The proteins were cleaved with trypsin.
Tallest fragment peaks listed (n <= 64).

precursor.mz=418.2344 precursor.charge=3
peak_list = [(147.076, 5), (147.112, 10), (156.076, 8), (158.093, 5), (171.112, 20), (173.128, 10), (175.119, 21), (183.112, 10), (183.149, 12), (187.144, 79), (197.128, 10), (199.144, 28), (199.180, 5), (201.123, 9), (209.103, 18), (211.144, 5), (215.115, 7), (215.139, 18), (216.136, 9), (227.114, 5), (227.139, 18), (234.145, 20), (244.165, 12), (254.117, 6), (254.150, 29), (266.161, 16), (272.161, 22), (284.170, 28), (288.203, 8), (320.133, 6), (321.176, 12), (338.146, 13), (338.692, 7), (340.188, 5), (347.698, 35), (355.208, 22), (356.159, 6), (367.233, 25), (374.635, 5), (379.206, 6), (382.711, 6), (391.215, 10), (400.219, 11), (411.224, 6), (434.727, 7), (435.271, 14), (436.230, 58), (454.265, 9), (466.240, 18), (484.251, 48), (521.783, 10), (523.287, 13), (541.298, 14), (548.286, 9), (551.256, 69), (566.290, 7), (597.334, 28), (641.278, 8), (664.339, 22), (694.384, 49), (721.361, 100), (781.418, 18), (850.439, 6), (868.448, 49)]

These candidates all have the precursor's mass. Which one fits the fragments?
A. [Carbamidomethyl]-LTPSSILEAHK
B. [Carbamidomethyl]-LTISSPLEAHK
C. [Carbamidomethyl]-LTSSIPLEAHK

B, namely [Carbamidomethyl]-LTISSPLEAHK. b and y ions matched to peaks: 7 for A, 13 for B and 9 for C.

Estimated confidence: 85%
Peak assignments:
147.112	y1
171.112	b1
244.165	a2
254.150	b2-H2O
266.161	y2-H2O
272.161	b2
284.170	y2
320.133	EAH-H2O internal
338.146	EAH internal
338.692	y6-H2O^2
340.188	PLE internal
347.698	y6^2
355.208	y3
367.233	b3-H2O
391.215	y7^2
411.224	PLEA internal
434.727	y8^2
454.265	b4-H2O
466.240	y4-H2O
484.251	y4
541.298	b5-H2O
597.334	y5
694.384	y6
781.418	y7
850.439	y8-H2O
868.448	y8